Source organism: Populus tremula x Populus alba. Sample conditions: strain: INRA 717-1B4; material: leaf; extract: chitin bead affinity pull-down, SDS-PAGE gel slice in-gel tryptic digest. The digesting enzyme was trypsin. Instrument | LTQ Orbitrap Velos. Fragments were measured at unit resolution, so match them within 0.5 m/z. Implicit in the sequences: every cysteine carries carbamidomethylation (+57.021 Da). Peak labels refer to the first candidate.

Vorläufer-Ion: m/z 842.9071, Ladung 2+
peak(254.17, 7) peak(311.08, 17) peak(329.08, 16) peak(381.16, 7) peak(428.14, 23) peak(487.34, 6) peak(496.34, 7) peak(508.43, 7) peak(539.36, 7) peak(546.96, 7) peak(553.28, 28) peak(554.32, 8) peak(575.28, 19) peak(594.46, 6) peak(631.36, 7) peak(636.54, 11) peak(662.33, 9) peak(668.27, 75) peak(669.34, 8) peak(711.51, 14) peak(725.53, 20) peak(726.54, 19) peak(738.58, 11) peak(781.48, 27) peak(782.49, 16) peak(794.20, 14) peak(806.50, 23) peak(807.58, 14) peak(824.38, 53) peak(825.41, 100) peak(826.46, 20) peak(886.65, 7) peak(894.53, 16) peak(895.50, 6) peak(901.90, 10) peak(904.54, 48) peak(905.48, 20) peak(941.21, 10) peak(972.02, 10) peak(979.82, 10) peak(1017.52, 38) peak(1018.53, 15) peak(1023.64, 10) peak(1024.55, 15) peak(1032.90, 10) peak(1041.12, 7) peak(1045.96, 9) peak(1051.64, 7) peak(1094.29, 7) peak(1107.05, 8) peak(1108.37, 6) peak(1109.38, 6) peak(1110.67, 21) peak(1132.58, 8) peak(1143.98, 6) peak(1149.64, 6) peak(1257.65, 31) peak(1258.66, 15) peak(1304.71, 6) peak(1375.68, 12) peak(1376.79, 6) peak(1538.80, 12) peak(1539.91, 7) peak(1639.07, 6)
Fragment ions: 381.16 [y3+]; 496.34 [y4+]; 553.28 [y5+]; 668.27 [y6+]; 781.48 [y7+]; 894.53 [y8+]; 1023.64 [y9+]; 1110.67 [y10+]; 1257.65 [y11+]; 329.08 [b4+]; 428.14 [b5+]; 575.28 [b6+]; 662.33 [b7+]; 904.54 [b9+]; 1017.52 [b10+]; 1132.58 [b11+]; 1304.71 [b13+]; 1375.68 [b14+]; 1538.80 [b15+]; 546.96 [y10-H2O++]; 254.17 [b3-H2O+]; 311.08 [b4-H2O+]; 554.32 [y5+ M+1]; 669.34 [y6+ M+1]; 782.49 [y7+ M+1]; 895.50 [y8+ M+1]; 905.48 [b9+ M+1]; 1018.53 [b10+ M+1]; 1258.66 [y11+ M+1]; 1376.79 [b14+ M+1]; 1539.91 [b15+ M+1]
Suggested sequence: (ac)-AGTGVFSEILDGDAYK (high, 99%)
Modified residues: acetylation on the N-terminus; Formula: C75H113N17O27; Monoisotopic mass: 1683.7992 Da; Precursor error: +0.3 ppm; Intensity explained: 54%; Observed mass: 1683.800 Da; Order not shown by the fragments: A1-G4